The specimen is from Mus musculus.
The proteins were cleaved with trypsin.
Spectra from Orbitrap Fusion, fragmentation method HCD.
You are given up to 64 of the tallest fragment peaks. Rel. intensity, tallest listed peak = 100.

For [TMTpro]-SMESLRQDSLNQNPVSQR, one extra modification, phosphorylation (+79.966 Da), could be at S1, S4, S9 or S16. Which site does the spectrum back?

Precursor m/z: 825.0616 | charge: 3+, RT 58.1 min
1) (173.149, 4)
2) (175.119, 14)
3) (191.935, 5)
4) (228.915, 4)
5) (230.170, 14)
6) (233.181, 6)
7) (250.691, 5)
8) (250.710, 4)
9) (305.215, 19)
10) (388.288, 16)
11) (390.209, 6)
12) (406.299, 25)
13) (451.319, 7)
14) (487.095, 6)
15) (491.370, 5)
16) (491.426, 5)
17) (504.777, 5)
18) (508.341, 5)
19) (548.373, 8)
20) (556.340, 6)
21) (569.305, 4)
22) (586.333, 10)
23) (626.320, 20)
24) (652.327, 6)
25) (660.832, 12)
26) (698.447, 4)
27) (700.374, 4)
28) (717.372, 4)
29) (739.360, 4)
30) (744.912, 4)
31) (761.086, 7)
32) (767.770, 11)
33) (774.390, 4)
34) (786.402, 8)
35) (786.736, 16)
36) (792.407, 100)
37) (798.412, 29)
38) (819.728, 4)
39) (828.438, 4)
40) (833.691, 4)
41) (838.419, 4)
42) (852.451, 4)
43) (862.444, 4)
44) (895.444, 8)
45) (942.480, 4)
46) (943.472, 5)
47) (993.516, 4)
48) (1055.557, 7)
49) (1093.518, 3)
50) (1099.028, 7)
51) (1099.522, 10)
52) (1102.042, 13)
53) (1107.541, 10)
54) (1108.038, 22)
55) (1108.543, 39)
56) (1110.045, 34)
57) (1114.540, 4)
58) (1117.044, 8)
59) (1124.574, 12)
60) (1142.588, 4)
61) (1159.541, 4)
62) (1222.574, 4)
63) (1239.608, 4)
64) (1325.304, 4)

The modified residue is S9: [TMTpro]-SMESLRQDS[Phospho]LNQNPVSQR. Placement on S9 fits b6++ at 504.777, b8++ at 626.320 and y10 at 1222.574; placement on S4 does not. A fit to y3 at 390.209, y5 at 586.333 and y9 at 1055.557 is obtained with S9 and not with S16. Checked against b6++ at 504.777, b8++ at 626.320 and b3 at 652.327: S9 fits, no fit for S1.

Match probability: 99%
Peaks accounted for:
| m/z | ion |
|---|---|
| 792.41 | parent-H3PO4+++ |
| 626.32 | b8++ |
| 305.22 | intact tag |
| 175.12 | y1 |
| 1124.57 | y10-H3PO4 |
| 660.83 | b9-H3PO4++ |
| 586.33 | y5 |
| 895.44 | b13-H3PO4++ |
| 1055.56 | y9 |
| 652.33 | b3 |
| 390.21 | y3 |
| 504.78 | b6++ |
| 1239.61 | y11-H3PO4 |
| 838.42 | b12-H3PO4++ |
| 862.44 | y15-H3PO4++ |
| 700.37 | y6 |
| 1222.57 | y10 |
| 739.36 | b4 |
| 717.37 | b10-H3PO4++ |
| 852.45 | b5 |
| 828.44 | y7 |
| 942.48 | y8 |
| 993.52 | b15-H3PO4++ |
| 569.31 | y5-NH3 |
| 774.39 | b11-H3PO4++ |